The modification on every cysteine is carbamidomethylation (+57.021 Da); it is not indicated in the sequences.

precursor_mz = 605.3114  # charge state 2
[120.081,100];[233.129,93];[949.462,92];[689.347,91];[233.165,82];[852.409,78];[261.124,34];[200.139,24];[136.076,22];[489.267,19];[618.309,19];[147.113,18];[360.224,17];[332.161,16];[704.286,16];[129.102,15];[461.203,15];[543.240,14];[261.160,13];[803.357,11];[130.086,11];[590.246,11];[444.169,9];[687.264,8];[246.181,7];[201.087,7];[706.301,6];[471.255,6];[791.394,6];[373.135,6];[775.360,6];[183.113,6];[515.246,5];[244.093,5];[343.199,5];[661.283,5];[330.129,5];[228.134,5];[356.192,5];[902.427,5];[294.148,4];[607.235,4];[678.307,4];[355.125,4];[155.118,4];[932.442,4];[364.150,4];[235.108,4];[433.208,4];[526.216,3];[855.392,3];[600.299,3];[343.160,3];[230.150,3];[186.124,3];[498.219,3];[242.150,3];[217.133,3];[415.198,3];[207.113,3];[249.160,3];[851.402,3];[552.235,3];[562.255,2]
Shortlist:
#1 LFPYAEENVK 99%
Modified residues: none
Calculated mass: 1208.6077 Da
Error: +0.4 ppm
Cleavages seen: 8 of 9
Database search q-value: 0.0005
Precursor neutral mass: 1208.608 Da
Fragment matches:
[120.081,100] F immonium;[233.129,93] int(PY-CO);[949.462,92] y8;[689.347,91] y6;[233.165,82] a2;[852.409,78] y7;[261.124,34] int(PY);[200.139,24] ?;[136.076,22] Y immonium;[489.267,19] y4;[618.309,19] y5;[147.113,18] y1;[360.224,17] y3;[332.161,16] int(PYA);[704.286,16] int(PYAEEN);[129.102,15] y1-H2O;[461.203,15] int(PYAE);[543.240,14] ?;[261.160,13] b2;[803.357,11] ?;[130.086,11] y1-NH3;[590.246,11] int(PYAEE);[444.169,9] int(AEEN);[687.264,8] ?;[246.181,7] y2;[201.087,7] int(AE);[706.301,6] ?;[471.255,6] y4-H2O;[791.394,6] ?;[373.135,6] int(EEN);[775.360,6] ?;[183.113,6] ?;[515.246,5] ?;[244.093,5] int(EN);[343.199,5] y3-NH3;[661.283,5] ?;[330.129,5] int(AEE);[228.134,5] ?;[356.192,5] ?;[902.427,5] ?;[294.148,4] ?;[607.235,4] ?;[678.307,4] ?;[355.125,4] int(EEN-H2O);[155.118,4] ?;[932.442,4] y8-NH3;[364.150,4] int(YAE);[235.108,4] int(YA);[433.208,4] ?;[526.216,3] ?;[855.392,3] ?;[600.299,3] y5-H2O;[343.160,3] int(ENV);[230.150,3] ?;[186.124,3] ?;[498.219,3] ?;[242.150,3] ?;[217.133,3] ?;[415.198,3] ?;[207.113,3] int(YA-CO);[249.160,3] ?;[851.402,3] ?;[552.235,3] ?;[562.255,2] ?

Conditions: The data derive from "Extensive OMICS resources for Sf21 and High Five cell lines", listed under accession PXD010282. Species listed for the study: Spodoptera frugiperda and Trichoplusia ni. Conditions of this sample: strain: Sf21; material: cells; extract: tryptic peptides, high pH reversed-phase prefractionated; method: MaxQuant Andromeda peak list, HCD FTMS. The protease used was trypsin. Where isotope peaks gave a fragment's charge, it was converted to its singly charged m/z.